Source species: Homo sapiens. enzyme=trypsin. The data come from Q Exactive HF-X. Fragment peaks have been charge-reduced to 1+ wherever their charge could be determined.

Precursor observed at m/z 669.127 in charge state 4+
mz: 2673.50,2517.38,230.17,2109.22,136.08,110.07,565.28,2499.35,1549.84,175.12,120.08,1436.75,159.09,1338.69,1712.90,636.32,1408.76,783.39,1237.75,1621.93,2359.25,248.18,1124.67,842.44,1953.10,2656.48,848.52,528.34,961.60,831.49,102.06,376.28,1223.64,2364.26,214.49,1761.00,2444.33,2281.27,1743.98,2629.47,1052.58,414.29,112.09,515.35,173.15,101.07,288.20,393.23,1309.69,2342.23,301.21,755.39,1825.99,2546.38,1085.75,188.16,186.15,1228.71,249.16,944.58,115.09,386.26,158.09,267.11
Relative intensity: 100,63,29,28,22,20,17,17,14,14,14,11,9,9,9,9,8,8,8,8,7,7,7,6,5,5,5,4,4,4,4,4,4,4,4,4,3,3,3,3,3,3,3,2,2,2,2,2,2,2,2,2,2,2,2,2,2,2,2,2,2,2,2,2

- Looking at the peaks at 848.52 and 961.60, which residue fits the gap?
  Subtraction gives 113.08, which matches the residue mass of leucine or isoleucine (L/I) (113.08).

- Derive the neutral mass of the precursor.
  2672.479 Da, which is the difference m/z − 1.00728 multiplied by 4.

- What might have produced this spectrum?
  #1 [TMT6plex]-YGDAFIRGNNVLYISTQK[TMT6plex]R 99%

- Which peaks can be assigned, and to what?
  2673.50 (parent); 230.17 (intact tag); 2109.22 (y16); 136.08 (imm(Y)); 565.28 (b3); 1549.84 (b12); 175.12 (y1); 120.08 (imm(F)); 1436.75 (b11); 1712.90 (b13); 636.32 (b4); 1408.76 (a11); 783.39 (b5); 1237.75 (y8); 1621.93 (y12); 1124.67 (y7); 848.52 (y5); 961.60 (y6); 831.49 (y5-NH3); 1223.64 (b9); 1761.00 (y13-NH3); 2281.27 (y18); 1052.58 (b7); 112.09 (imm(R-NH3)); 515.35 (y2-NH3); 101.07 (imm(Q)); 393.23 (b1); 755.39 (a5); 1825.99 (b14); 944.58 (y6-NH3); 158.09 (y1-NH3)

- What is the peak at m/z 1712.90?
  Peak m/z 1712.90 -> b13: the first 13 residues (YGDAFIRGNNVLY), charge 1+.

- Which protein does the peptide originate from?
  U6 snRNA-associated Sm-like protein LSm6 (LSM6, P62312), residues 60 to 78.

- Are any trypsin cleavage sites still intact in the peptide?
  Missed after R7 and K18; count 2.